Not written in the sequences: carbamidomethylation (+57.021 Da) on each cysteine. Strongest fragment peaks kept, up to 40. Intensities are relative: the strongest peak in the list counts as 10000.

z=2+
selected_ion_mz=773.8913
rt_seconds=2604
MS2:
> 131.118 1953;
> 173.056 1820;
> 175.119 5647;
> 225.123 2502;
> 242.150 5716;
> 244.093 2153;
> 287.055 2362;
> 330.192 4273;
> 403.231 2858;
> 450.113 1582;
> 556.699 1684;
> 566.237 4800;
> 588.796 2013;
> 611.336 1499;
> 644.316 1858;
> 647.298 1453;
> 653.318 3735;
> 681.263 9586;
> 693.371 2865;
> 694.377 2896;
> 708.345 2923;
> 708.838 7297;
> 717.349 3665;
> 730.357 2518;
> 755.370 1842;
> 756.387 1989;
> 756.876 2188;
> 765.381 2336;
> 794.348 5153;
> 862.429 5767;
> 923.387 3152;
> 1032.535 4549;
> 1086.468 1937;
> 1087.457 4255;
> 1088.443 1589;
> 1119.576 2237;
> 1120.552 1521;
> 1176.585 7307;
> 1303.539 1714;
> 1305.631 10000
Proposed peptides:
1. IQEGSGLSKEDIDR	0.99
Formula: C63H107N19O26
Monoisotopic mass: 1545.7635 Da
Mass error: +3.0 ppm
Source protein: Chaperone protein DnaK (dnaK, P9WMJ9)
Protein positions: 475-488
Protein's organism: Mycobacterium tuberculosis
Measured neutral mass: 1545.768 Da
Stretches of unproven order: G6-L7, S8-K9, E10-D11, I12-D13
Annotation:
175.119: y1 +R
403.231: y3 +ID
647.298: y5 +ED
862.429: y7 +SK
1032.535: y9 +GL
1119.576: y10 +S
1176.585: y11 +G
588.796: y11++
1305.631: y12 +E
653.318: y12++
717.349: y13++ +Q
242.150: b2 +IQ
644.316: y12-H2O++
708.345: y13-H2O++
708.838: y13-NH3++
225.123: b2-NH3
765.381: parent-NH3++

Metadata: The analysed material came from Mycobacterium tuberculosis H37Rv. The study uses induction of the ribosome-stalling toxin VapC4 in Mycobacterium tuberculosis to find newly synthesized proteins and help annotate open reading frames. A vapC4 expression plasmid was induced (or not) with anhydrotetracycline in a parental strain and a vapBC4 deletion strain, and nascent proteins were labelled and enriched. Enzyme used for proteolysis: trypsin. Run on Orbitrap Eclipse.